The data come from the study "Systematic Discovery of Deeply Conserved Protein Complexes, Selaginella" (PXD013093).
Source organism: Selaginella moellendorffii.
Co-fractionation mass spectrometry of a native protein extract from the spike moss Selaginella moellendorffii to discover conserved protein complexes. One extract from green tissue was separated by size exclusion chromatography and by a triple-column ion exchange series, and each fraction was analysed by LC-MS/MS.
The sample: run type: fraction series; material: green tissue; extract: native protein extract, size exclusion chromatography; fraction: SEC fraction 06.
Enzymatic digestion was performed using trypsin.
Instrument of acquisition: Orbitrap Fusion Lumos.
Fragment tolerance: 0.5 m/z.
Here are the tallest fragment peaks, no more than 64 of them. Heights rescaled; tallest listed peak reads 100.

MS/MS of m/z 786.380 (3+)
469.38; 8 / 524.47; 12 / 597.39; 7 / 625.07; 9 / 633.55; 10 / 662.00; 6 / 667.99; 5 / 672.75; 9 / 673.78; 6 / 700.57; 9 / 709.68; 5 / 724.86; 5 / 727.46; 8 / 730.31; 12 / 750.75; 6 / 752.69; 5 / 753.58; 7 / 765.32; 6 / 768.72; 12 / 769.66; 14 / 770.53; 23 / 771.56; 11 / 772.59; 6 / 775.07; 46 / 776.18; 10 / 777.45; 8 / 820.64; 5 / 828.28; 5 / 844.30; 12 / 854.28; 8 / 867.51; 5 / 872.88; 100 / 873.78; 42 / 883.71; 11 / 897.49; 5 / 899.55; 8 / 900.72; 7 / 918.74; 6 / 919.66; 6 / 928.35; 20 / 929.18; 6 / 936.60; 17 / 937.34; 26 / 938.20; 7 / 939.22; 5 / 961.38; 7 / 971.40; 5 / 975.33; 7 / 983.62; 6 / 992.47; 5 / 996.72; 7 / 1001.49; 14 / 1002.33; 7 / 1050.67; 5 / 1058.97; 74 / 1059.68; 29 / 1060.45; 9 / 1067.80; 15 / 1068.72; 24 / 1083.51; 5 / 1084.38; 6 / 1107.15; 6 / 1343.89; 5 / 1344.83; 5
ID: QIDEQGVEDAFELLHEISER (very strong)
PTMs: none
Molecular formula: C101H157N27O38
Calculated monoisotopic mass: 2356.1183 Da
Cleavages seen: 9 of 19
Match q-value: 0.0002
What each peak is: 469.38 b4-NH3 | 597.39 b5-NH3 | 625.07 y16^3 | 633.55 y5 | 672.75 y11^2 | 730.31 y12^2 | 770.53 y6 or b7 | 844.30 y14^2 | 872.88 y15^2 | 883.71 y7 | 899.55 b8 | 936.60 y16^2 | 996.72 y8 | 1058.97 y18^2 | 1343.89 y11